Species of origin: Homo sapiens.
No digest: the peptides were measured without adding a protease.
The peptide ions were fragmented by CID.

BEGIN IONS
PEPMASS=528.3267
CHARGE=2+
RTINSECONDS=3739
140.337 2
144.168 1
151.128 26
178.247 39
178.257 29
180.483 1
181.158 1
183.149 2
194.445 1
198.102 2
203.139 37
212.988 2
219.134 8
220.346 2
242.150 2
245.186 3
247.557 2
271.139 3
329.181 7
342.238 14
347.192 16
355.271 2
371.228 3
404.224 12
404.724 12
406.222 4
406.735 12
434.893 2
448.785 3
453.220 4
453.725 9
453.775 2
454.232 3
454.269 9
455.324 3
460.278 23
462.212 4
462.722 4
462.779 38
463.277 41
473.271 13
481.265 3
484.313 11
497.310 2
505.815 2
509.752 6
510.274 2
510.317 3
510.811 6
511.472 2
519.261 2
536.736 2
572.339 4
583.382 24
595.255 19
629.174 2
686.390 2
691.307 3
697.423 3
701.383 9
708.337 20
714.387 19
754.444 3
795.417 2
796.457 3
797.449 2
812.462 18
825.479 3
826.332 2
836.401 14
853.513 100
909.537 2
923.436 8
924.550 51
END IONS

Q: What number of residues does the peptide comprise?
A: A total of 10 residues.

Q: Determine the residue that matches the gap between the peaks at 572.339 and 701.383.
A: The step is 129.044; glutamate (E) has residue mass 129.043 and matches it.

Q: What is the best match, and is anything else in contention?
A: KLLEVNGVAL (confidence 99%)

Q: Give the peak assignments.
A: b8 (853.513); b9 (924.550); b9^2 13C (463.277); b9^2 (462.779); y2 (203.139); b5 (583.382); y5 (473.271); b4 (484.313); b9-17^2 (454.269); y7 (701.383); y6 (572.339); int. VNG (271.139); y8-18 (796.457); b6 (697.423); b7 (754.444); b3 (355.271); b9-18^2 (453.775); y9-18 (909.537)